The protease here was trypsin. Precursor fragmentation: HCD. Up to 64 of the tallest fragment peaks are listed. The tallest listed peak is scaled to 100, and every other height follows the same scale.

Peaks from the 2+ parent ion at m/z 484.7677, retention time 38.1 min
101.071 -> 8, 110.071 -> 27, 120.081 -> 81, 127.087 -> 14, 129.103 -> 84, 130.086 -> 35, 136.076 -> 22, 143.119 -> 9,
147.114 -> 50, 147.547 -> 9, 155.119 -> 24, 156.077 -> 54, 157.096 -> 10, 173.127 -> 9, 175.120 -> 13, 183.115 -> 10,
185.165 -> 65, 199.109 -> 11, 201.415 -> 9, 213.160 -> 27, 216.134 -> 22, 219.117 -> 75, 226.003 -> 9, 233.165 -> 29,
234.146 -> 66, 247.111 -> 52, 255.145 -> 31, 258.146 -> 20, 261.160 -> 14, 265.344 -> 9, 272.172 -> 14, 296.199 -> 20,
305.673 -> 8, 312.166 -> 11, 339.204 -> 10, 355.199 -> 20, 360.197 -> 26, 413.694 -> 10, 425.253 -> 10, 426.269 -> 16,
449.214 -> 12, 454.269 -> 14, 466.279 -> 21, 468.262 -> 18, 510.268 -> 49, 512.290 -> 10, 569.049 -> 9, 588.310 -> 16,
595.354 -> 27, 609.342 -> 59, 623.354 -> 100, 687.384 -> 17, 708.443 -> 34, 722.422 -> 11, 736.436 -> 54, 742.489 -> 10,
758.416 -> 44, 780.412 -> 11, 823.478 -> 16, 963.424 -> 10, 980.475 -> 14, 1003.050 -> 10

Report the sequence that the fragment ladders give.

The precursor ion (m/z 484.7677, charge 2+) has a neutral mass of 967.521 Da.

y ions read from the C-terminal end; the starting point is water plus a proton (19.018):
y1 156.077: +137.059 = H
y2 255.145: +99.068 = V
y3 312.166: +57.021 = G
y4 425.253: +113.087 = L/I
y5 512.290: +87.037 = S
y6 609.342: +97.052 = P
y7 722.422: +113.080 = L/I
Step from the final y ion to the whole peptide (MH+): 246.11 = possibly M(+15.99) + V

b series, read from the N-terminus, starting from a proton (1.007):
b2 247.111: +246.104 = possibly M(+15.99) + V
b3 360.197: +113.086 = L/I

Reading, N- to C-terminus: [gap 246.104]LPSLGVH (unresolved stretches are given as masses). I and L are not distinguished.

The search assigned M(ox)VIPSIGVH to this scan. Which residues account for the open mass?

246.104 Da is M(ox)V, whose residues add up to 246.104.
Whole peptide: calculated 967.516 Da, measured 967.521.

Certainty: 0.99
Marked peaks:
mz,ion
110.071,imm(H)
156.077,y1
183.115,b2-CH4SO
219.117,a2
247.111,b2
255.145,y2
258.146,int(SIG)
296.199,b3-CH4SO
312.166,y3
355.199,int(PSIG)
360.197,b3
425.253,y4
454.269,int(PSIGV)
512.290,y5
609.342,y6
722.422,y7